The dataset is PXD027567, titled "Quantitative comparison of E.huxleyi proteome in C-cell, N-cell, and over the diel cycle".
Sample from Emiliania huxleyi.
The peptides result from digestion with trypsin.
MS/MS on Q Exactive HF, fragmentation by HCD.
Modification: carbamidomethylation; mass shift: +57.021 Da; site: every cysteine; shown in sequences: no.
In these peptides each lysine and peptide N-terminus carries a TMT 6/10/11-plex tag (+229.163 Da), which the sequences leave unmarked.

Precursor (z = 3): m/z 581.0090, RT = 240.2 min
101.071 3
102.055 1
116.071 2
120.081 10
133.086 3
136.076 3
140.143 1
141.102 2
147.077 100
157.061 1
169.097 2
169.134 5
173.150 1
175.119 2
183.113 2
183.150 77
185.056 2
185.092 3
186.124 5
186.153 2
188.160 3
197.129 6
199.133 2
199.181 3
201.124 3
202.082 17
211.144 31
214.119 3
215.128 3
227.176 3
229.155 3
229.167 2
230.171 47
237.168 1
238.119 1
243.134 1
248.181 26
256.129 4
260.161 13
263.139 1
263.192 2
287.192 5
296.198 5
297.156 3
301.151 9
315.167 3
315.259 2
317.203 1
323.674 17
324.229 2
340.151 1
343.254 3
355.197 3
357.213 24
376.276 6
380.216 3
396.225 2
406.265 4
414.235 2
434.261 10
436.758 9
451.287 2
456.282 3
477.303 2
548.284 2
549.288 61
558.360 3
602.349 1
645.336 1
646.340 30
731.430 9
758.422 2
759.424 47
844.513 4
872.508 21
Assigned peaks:
y1 147.077
y2 260.161
y3 357.213
y4 456.282
b1 287.192
b2 434.261
b3 549.288
b4 646.340
b5 759.424
b6 872.508
y2-NH3 243.134
a2 406.265
a5 731.430
a6 844.513
internal-VP-CO 169.134
internal-LS-H2O 183.113
internal-PL-CO 183.150
internal-NV-CO 186.124
internal-VP 197.129
internal-LL-CO 199.181
internal-LS 201.124
internal-SN 202.082
internal-PL 211.144
internal-NV 214.119
internal-LL 227.176
internal-VVP 296.198
internal-LSN-H2O 297.156
internal-SNV 301.151
internal-LSN 315.167
internal-PLL 324.229
internal-LSNV 414.235
immonium Q 101.071
immonium F 120.081
intact tag 230.171
Top hit: GFDPLLLSNVVPIQ
Match probability: 0.99
Other possibilities: n/a
Modifications: only the fixed ones; Matched intensity: 81%; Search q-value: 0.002; Neutral mass: 1740.005 Da; Cleavage: one end was not made by the enzyme